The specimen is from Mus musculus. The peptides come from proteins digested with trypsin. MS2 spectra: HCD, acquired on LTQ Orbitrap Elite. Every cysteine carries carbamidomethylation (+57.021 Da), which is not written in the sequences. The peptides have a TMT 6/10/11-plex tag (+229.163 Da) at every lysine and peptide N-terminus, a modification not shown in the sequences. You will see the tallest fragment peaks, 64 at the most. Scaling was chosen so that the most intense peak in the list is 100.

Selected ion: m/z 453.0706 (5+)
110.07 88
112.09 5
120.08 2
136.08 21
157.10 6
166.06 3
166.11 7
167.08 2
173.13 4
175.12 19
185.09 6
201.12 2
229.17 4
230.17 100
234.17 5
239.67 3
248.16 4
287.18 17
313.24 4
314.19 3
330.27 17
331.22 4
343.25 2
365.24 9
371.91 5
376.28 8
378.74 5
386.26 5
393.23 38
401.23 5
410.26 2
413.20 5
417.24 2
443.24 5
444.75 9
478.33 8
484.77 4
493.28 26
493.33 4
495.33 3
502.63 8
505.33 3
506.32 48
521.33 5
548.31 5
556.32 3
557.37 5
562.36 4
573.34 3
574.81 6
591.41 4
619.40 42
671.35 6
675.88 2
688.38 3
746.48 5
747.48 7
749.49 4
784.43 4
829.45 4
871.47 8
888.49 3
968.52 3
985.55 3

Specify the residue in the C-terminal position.
Arginine, R.

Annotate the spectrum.
110.07 imm H | 112.09 imm R-NH3 | 136.08 imm Y | 157.10 internal PS-CO | 166.11 y2++ | 167.08 internal PS-H2O | 173.13 internal SL-CO | 175.12 y1 | 185.09 internal PS | 201.12 internal SL | 230.17 cleaved tag | 287.18 y4++ | 314.19 y2-NH3 | 331.22 y2 | 365.24 a1 | 371.91 b5+++ | 378.74 b4++ | 393.23 b1 | 401.23 y6++ | 413.20 internal PSLD | 443.24 y3-NH3 | 444.75 y7++ | 478.33 a2 | 484.77 y8-NH3++ | 493.28 y8++ | 493.33 internal KY-CO | 495.33 internal HK | 502.63 y10+++ | 506.32 b2 | 521.33 internal KY | 548.31 y11+++ | 556.32 y4-NH3 | 573.34 y4 | 574.81 y9++ | 591.41 a3 | 619.40 b3 | 671.35 y5-NH3 | 688.38 y5 | 784.43 y6-NH3 | 871.47 y7-NH3 | 888.49 y7 | 968.52 y8-NH3 | 985.55 y8

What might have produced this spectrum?
YIIHKYPSLDLERR, confident

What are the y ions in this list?
y1, y2, y4, y5, y6, y7, y8, y9, y10 and y11.